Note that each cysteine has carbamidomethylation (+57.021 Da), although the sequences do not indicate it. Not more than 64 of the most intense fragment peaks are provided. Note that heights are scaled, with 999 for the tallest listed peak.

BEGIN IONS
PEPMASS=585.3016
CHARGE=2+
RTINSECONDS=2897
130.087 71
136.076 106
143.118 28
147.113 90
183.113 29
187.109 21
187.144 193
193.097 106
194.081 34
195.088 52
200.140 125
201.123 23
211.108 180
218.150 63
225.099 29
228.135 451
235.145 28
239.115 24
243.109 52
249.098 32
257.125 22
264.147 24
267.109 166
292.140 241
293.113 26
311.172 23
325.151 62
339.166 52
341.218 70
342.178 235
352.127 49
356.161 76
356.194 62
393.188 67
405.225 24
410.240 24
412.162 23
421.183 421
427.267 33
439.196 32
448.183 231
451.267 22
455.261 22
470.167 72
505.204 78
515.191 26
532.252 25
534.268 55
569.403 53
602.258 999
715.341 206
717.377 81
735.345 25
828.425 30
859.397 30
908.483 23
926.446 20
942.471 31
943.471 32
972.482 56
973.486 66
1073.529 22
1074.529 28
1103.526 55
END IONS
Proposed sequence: VQNLLPGHEY [0.99]
Monoisotopic mass: 1168.5877 Da; Precursor error: +0.8 ppm; Measured neutral mass: 1168.589 Da; Peptide ends: one end was not made by the enzyme
What each peak is:
136.076  imm(Y)
195.088  int(GH)
200.140  a2
211.108  b2-NH3
228.135  b2
239.115  int(HE-CO)
243.109  int(QN)
249.098  int(HE-H2O)
267.109  int(HE)
292.140  int(PGH)
293.113  y2-H2O
325.151  b3-NH3
341.218  int(NLL)
342.178  b3
356.194  int(QNL)
405.225  int(LPGH)
421.183  int(PGHE)
427.267  a4
448.183  y3
455.261  b4
505.204  y4
602.258  y5
715.341  y6
828.425  y7
942.471  y8
943.471  y8 13C

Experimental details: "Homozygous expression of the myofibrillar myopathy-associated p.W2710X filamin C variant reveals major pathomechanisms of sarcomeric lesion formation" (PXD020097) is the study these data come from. Species: Mus musculus. The sample: material: soleus muscle fiber sarcoplasm, laser-microdissected; extract: tryptic digest. Proteolysis: trypsin. Mass spectrometer used: Q Exactive.